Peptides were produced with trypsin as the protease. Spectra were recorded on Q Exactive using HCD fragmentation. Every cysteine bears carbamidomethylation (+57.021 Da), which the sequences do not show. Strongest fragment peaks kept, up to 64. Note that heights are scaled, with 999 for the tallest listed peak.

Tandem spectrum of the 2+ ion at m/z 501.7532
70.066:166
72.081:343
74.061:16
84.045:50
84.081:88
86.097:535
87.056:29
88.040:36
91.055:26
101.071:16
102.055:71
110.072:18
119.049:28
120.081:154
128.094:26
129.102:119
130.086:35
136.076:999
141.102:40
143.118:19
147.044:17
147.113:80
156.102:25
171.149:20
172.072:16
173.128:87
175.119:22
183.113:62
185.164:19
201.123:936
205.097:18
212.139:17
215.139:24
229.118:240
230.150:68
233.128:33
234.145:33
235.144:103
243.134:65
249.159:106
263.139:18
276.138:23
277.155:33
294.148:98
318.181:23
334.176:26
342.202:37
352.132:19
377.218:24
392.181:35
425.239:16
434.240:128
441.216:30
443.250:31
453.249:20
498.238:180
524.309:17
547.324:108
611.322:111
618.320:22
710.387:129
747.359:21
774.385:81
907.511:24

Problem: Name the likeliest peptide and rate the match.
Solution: DLYLGFM(+15.99)K
Confidence: 0.99
Lower-ranked matches: -

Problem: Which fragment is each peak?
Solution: 147.113 y1 +K; 294.148 y2 +M(+15.99); 441.216 y3 +F; 498.238 y4 +G; 611.322 y5 +L; 774.385 y6 +Y; 229.118 b2 +DL; 392.181 b3 +Y; 129.102 y1-H2O; 130.086 y1-NH3; 230.150 y2-CH4SO; 276.138 y2-H2O; 377.218 y3-CH4SO; 434.240 y4-CH4SO; 547.324 y5-CH4SO; 710.387 y6-CH4SO; 88.040 a1; 201.123 a2; 205.097 internal GF; 249.159 internal LY-CO; 277.155 internal LY; 318.181 internal LGF; 334.176 internal YLG; 352.132 internal GFM(+15.99); 84.081 immonium K-NH3; 86.097 immonium L/I; 120.081 immonium F; 136.076 immonium Y

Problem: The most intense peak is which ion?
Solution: m/z: 136.076 | Ion: immonium Y | Description: the immonium ion of tyrosine

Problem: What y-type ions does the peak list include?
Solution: y1, y2, y3, y4, y5 and y6.